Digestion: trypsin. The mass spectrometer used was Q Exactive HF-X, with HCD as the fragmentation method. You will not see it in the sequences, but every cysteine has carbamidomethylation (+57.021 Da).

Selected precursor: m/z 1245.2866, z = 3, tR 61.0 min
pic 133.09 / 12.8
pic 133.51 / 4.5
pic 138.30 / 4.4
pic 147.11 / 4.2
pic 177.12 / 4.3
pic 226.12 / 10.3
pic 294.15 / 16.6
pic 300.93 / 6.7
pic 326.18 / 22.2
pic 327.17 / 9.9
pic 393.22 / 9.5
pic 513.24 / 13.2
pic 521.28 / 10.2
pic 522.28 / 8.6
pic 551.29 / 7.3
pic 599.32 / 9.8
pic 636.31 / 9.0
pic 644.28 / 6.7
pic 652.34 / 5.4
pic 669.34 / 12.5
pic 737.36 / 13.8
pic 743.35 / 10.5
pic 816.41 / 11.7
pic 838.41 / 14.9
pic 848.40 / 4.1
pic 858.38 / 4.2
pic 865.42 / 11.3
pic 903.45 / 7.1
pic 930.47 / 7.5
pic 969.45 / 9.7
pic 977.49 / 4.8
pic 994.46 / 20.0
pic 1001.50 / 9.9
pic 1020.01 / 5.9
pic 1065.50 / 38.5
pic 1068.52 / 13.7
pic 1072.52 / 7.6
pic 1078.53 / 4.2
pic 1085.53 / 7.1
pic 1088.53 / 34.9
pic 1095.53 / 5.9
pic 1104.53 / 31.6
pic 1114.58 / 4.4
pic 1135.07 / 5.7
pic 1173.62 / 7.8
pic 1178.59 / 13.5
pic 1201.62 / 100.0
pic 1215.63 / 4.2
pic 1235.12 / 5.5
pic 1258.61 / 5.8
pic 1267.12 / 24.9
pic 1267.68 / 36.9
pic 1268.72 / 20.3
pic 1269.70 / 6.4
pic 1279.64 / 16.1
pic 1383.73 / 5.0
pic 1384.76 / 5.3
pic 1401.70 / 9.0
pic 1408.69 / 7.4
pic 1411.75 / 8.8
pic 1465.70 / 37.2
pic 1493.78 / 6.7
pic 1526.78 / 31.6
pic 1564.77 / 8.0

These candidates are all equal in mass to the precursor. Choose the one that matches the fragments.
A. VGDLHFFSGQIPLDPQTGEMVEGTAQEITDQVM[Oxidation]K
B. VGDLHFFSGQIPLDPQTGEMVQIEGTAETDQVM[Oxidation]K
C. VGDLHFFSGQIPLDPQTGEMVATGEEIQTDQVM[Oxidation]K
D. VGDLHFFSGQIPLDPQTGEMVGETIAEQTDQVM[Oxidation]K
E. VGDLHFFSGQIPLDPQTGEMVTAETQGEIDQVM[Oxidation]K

Candidate D: VGDLHFFSGQIPLDPQTGEMVGETIAEQTDQVM[Oxidation]K. b and y ion matches: 24 for A, 22 for B, 23 for C, 27 for D and 21 for E.

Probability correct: 99%
Peak labels:
m/z 147.11: y1
m/z 294.15: y2
m/z 393.22: y3
m/z 521.28: y4
m/z 636.31: y5
m/z 737.36: y6
m/z 865.42: y7
m/z 994.46: y8
m/z 1065.50: y9
m/z 1178.59: y10
m/z 1279.64: y11
m/z 1408.69: y12
m/z 1465.70: y13
m/z 1564.77: y14
m/z 1104.53: y20^2
m/z 1267.12: y23^2
m/z 522.28: b5
m/z 669.34: b6
m/z 816.41: b7
m/z 903.45: b8
m/z 1088.53: b10
m/z 1201.62: b11
m/z 1411.75: b13
m/z 1526.78: b14
m/z 1020.01: b19^2
m/z 1085.53: b20^2
m/z 1135.07: b21^2
m/z 1001.50: y9-64
m/z 1215.63: y11-64
m/z 1401.70: y13-64
m/z 1072.52: y20-64^2
m/z 1095.53: y20-18^2
m/z 1235.12: y23-64^2
m/z 1258.61: y23-17^2
m/z 1173.62: a11
m/z 226.12: int PQ
m/z 326.18: int PLD
m/z 327.17: int PQT
m/z 513.24: int PQTGE
m/z 551.29: int PLDPQ
m/z 644.28: int PQTGEM
m/z 652.34: int PLDPQT